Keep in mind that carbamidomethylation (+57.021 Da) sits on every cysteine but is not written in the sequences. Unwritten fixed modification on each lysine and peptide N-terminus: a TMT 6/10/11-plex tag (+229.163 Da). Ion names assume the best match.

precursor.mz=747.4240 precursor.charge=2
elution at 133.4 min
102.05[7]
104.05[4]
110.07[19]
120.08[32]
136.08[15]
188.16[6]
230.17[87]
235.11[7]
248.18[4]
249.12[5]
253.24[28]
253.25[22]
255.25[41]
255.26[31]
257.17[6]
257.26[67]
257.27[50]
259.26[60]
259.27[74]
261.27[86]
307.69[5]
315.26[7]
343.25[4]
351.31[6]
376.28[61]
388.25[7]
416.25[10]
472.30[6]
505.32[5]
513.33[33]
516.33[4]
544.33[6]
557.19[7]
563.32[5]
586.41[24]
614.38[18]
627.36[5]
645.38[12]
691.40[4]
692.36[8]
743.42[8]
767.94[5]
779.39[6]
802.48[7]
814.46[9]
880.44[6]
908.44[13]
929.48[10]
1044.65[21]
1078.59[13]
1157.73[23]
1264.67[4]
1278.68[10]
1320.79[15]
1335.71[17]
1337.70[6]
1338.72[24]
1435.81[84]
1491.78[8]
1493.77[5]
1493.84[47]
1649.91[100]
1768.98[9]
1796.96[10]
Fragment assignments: y1 +K 376.28, y3 +PL 586.41, y5 +SE 802.48, y7 +FE 1078.59, b1 +W 416.25, b2 +F 563.32, b3 +E 692.36, b4 +S 779.39, b5 +E 908.44, a1 388.25, a5 880.44, prec 1493.84, immonium E 102.05, immonium F 120.08, intact tag 230.17
Top hit: WFESEPLK
Probability correct: 90%
Mods: only the fixed ones | Calculated monoisotopic mass: 1492.8332 Da | Precursor mass error: +0.2 ppm | Matched intensity: 25% | Backbone bonds with an ion: 6 of 7 | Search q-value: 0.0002 | Protein: Pyridine nucleotide-disulfide oxidoreductase domain-containing protein 2 (MGAL_10B050469, A0A8B6HIQ6) | Measured neutral mass: 1492.833 Da | Order not shown by the fragments: P6-L7

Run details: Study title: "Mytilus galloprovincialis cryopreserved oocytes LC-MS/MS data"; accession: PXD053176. Species sampled: Mytilus galloprovincialis. Sample details: material: oocytes; multiplexed conditions: seawater control, DMSO 1.5 M, ethylene glycol 1.5 M, each cryoprotectant with flash freezing or monitored slow freezing; fraction: 5. The proteins were cleaved with trypsin. Acquisition instrument: LTQ Orbitrap Elite.